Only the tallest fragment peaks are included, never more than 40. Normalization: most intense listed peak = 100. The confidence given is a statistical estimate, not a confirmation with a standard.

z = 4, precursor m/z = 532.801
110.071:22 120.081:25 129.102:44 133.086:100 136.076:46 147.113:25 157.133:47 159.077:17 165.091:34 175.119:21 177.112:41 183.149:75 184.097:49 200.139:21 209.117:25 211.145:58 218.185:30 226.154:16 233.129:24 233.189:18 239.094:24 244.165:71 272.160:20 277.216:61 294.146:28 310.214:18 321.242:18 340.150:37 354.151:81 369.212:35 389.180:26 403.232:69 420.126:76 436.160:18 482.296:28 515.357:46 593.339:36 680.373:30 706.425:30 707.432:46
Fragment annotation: 147.11: y1+ | 244.17: y2+ | 680.37: y11++ | 159.08: b2+ | 272.16: b3+ | 369.21: b4+ | 482.30: b5+ | 129.10: y1-H2O+ | 226.15: y2-H2O+ | 310.21: internal PIV | 389.18: internal PYQ | 110.07: imm. H | 120.08: imm. F | 136.08: imm. Y
Peptide call: TGIPIVTSPYQIHFTKTPK
Match probability: 90%
Modifications: none
Theoretical neutral mass: 2127.1728 Da
Explained intensity: 28%
Source protein: Complement C3 (C3, Q2UVX4)
Neutral mass: 2127.175 Da
Order not fixed by the main ion series: T1-G2, V6-S8, P9-T17

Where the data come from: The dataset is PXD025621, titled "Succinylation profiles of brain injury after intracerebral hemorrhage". The sample derives from Mus musculus. The sample was digested using trypsin. Note that the data were acquired on Q Exactive HF with HCD fragmentation.